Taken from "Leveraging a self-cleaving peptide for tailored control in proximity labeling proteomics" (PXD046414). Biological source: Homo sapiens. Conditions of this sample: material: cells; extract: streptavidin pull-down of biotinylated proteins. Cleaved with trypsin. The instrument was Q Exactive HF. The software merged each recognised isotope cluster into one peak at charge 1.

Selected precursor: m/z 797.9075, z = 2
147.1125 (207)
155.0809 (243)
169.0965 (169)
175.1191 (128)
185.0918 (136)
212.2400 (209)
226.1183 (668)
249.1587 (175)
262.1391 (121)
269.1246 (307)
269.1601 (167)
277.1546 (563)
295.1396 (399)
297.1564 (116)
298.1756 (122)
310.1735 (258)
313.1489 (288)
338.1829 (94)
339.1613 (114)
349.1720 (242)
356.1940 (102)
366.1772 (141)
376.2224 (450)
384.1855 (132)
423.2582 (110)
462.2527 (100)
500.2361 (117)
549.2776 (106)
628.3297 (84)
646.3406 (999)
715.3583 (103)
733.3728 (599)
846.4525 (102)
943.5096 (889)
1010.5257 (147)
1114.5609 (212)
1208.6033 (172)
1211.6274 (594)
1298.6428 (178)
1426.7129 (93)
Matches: {"APGASPGNPLSPSLSDK": "99%"}
Calculated mass: 1593.7999 Da
Precursor error: +0.4 ppm
Matched intensity: 72%
Bond coverage: 14 of 16
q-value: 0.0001
Protein match: Retinoic acid-induced protein 1 (RAI1, Q7Z5J4)
Protein positions: 1348-1364
Protein's organism: Homo sapiens
Observed mass: 1593.800 Da
Stretches of unproven order: A1-P2, G7-N8
Annotation:
| m/z | ion |
|---|---|
| 147.11 | y1 |
| 262.14 | y2 |
| 349.17 | y3 |
| 462.25 | y4 |
| 549.28 | y5 |
| 646.34 | y6 |
| 733.37 | y7 |
| 846.45 | y8 |
| 943.51 | y9 |
| 1114.56 | y11 |
| 1211.63 | y12 |
| 1298.64 | y13 |
| 1426.71 | y15 |
| 169.10 | b2 |
| 226.12 | b3 |
| 297.16 | b4 |
| 384.19 | b5 |
| 628.33 | y6-H2O |
| 715.36 | y7-H2O |
| 366.18 | b5-H2O |
| 269.16 | a4 |
| 356.19 | a5 |
| 155.08 | int PG |
| 185.09 | int SP |
| 269.12 | int PGN |
| 298.18 | int PLS |
| 313.15 | int PGAS |
| 500.24 | int PSLSD |